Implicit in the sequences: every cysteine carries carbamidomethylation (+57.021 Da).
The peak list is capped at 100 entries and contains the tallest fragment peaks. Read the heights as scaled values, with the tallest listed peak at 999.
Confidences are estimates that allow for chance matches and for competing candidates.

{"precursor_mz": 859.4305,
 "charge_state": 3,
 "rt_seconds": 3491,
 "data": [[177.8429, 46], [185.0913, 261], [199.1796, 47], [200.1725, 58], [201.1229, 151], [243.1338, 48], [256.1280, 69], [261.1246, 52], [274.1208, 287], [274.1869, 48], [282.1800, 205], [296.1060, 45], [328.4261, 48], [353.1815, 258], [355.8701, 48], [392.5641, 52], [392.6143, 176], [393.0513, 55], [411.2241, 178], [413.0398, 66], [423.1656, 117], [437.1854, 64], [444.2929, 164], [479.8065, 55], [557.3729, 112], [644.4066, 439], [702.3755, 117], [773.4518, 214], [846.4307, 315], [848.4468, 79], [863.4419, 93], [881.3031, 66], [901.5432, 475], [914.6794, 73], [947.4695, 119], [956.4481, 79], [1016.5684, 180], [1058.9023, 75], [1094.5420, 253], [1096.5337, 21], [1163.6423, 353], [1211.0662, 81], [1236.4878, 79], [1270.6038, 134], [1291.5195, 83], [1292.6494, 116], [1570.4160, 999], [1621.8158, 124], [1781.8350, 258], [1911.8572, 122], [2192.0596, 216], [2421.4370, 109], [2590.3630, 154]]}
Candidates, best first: {"SIPSPAIECGGTNEFDKESLGIVR": "probable"}
Modified residues: only the fixed ones
Calculated monoisotopic mass: 2575.2588 Da
Mass error: +4.2 ppm
Intensity explained: 43%
Cleavages seen: 12 of 23
From protein: Sodium/potassium-transporting ATPase subunit beta (A0A5K4FAC5)
Residues the ladder does not order: S1-I2, P3-S4, P5-E8, G10-E14, G21-I22, V23-R24
What each peak is:
201.1229	b2
256.1280	int. SPA
274.1869	y2
282.1800	int. PAI
353.1815	int. PSPA
411.2241	int. PAIE
444.2929	y4
557.3729	y5
644.4066	y6
773.4518	y7
901.5432	y8
1016.5684	y9
1096.5337	y20++
1163.6423	y10
1621.8158	y15
1781.8350	y16
2192.0596	y20

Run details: This one is from Schistosoma mansoni. Sample details: material: esophageal fragment of adult worm; time: adult, 45 days after mouse infection. Digestion of the proteins employed trypsin. Instrument used: Q Exactive HF.